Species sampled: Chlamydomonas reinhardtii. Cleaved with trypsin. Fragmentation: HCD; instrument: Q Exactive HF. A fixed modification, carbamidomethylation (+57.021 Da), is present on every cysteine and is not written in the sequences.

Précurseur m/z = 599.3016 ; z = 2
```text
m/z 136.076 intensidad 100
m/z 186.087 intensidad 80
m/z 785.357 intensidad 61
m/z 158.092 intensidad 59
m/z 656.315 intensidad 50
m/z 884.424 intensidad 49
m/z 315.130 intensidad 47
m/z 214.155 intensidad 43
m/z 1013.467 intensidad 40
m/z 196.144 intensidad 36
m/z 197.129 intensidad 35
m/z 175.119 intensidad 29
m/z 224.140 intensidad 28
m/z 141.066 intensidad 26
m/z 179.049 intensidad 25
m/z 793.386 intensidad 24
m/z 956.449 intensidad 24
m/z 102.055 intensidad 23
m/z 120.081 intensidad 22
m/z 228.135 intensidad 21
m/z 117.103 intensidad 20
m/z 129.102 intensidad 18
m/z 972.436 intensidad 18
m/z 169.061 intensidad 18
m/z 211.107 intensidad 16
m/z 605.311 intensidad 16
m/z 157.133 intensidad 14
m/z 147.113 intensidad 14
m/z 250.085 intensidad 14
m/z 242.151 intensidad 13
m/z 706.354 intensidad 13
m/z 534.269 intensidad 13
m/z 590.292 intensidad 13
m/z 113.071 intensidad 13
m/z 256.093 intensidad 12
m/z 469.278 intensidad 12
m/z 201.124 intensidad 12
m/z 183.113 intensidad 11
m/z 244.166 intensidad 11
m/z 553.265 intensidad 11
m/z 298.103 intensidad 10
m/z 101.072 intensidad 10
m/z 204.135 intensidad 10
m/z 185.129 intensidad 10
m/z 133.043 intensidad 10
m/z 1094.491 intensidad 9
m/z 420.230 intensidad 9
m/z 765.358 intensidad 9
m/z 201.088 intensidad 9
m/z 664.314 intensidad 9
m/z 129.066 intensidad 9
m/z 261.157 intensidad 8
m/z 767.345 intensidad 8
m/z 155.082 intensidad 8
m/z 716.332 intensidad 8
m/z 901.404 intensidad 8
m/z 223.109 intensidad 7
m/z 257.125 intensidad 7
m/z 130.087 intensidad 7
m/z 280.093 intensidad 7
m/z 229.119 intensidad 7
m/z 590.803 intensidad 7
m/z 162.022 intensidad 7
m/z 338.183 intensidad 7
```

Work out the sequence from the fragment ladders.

In neutral form, the 2+ precursor at m/z 599.3016 has a mass of 1196.589 Da.

y ladder, read from the C-terminal end, beginning with water plus a proton (19.018):
y1 147.113: +128.095 = K
y3 420.230: +273.117 = a gap, perhaps C(+57.02) + L/I, or S + W
y4 534.269: +114.039 = N
y5 605.311: +71.042 = A
y6 706.354: +101.043 = T
y7 793.386: +87.032 = S
y8 956.449: +163.063 = Y
Mass difference, last y ion to MH+: 241.15 = a gap, perhaps L/I + Q

The steps fix [241.15 Da]YSTAN[273.117 Da]K, where a mass stands for residues that they leave open.

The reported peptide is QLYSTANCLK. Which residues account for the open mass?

QL accounts for the 241.15 gap (calc. 241.143).
C(+57.02)L accounts for the 273.117 gap (calc. 273.115).
Its calculated mass is 1196.586 Da, and the precursor gives 1196.589.

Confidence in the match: firm, 99%
Fragment annotation:
101.072 a1
129.102 y1-H2O
130.087 y1-NH3
133.043 Imm-C(cam)
136.076 Imm-Y
147.113 y1
214.155 a2
224.140 b2-H2O
242.151 b2
420.230 y3
534.269 y4
590.292 p-H2O^2
605.311 y5
706.354 y6
793.386 y7
956.449 y8
Looks chimeric with: NAEVEGNFYR (2+, m/z 599.78): y1 175.119, b2 186.087, b3 315.130, y2 338.183, y5 656.315, y6 785.357, y7 884.424, y8 1013.467